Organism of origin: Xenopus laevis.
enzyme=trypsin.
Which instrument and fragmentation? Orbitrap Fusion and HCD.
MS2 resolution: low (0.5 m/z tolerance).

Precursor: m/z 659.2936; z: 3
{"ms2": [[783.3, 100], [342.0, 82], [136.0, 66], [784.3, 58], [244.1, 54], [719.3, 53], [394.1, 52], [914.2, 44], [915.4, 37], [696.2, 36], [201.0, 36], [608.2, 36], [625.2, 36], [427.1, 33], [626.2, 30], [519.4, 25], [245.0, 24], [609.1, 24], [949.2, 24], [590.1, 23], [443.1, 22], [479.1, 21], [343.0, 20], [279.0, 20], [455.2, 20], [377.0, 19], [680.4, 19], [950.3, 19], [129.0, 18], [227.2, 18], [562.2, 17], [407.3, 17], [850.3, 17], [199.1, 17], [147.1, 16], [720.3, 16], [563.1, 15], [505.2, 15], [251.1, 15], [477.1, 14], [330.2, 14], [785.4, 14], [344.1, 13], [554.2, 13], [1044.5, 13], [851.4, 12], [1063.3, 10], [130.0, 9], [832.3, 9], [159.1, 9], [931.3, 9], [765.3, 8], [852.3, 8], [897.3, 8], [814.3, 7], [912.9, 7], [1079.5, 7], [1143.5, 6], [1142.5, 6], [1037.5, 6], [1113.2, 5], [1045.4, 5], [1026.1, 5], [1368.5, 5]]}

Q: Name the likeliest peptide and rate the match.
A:
1) YDDITPEDIMSAAM(+15.99)YPK 99%

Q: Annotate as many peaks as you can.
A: 147.1 (y1); 244.1 (y2); 407.3 (y3); 554.2 (y4); 625.2 (y5); 696.2 (y6); 783.3 (y7); 1142.5 (y10); 1368.5 (y12); 279.0 (b2); 394.1 (b3); 608.2 (b5); 949.2 (b8); 129.0 (y1-H2O); 765.3 (y7-H2O); 897.3 (y8-NH3); 505.2 (y9-H2O²⁺); 590.1 (b5-H2O); 931.3 (b8-H2O); 251.1 (a2); 136.0 (immonium Y); 784.3 (y7+i)

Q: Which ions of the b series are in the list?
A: b2, b3, b5 and b8.

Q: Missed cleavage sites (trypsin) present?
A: No missed cleavages.

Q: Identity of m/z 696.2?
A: m/z 696.2 is due to y6, that is, the last 6 residues (AAMYPK), charge 1+.